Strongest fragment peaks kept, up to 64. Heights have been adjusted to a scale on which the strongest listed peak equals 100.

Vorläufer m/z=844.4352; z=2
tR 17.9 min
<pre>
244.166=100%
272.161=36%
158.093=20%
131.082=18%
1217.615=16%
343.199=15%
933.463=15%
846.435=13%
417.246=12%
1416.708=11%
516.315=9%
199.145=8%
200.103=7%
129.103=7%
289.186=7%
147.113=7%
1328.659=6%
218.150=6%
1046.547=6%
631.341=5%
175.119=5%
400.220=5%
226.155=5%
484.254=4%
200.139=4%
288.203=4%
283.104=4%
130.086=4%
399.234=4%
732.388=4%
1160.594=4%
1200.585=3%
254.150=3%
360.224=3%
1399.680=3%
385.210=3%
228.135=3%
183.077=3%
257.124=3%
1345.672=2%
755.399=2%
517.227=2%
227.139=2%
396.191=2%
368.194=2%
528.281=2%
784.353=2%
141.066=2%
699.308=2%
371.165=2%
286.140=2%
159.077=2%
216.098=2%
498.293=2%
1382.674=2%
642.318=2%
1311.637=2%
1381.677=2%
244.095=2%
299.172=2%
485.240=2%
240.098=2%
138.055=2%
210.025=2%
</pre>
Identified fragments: 129.103 is y1-H2O; 130.086 is y1-NH3; 131.082 is a1; 147.113 is y1; 159.077 is b1; 200.103 is internal-AQ; 200.139 is y2-H2O; 216.098 is internal-NT; 218.150 is y2; 228.135 is internal-NL; 244.166 is a2; 254.150 is b2-H2O; 257.124 is internal-AQG; 272.161 is b2; 289.186 is y3; 299.172 is internal-VQA; 343.199 is b3; 371.165 is internal-AQGN; 399.234 is y4-H2O; 400.220 is y4-NH3; 417.246 is y4; 516.315 is y5; 528.281 is b5; 631.341 is y6; 642.318 is b6; 732.388 is y7; 755.399 is b7; 846.435 is y8; 933.463 is y9; 1046.547 is y10; 1160.594 is y11; 1200.585 is y12-NH3; 1217.615 is y12; 1345.672 is y13; 1381.677 is b13-H2O; 1382.674 is b13-H2O M+1; 1399.680 is b13; 1416.708 is y14
Best match: [+57.0215]-TIAQGNLSNTDVQAAK [0.85]
Modifications: carbamidomethylation on the N-terminus; Formula: C69H118N22O27; Mass error: +1.3 ppm; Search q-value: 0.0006; Protein match: Cytochrome b-c1 complex subunit 2, mitochondrial (UQCRC2, P22695); Position in protein: 360-375

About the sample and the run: The sample analysed here came from Homo sapiens. Sample details: run type: fraction series; strain: 143B osteosarcoma-derived cybrid; genotype: lacking mitochondrial MT-CO2 (Cox2); extract: blue-native gel slice, in-gel tryptic digest; fraction: 30. The peptides result from digestion with trypsin. Fragmentation: HCD; instrument: Q Exactive.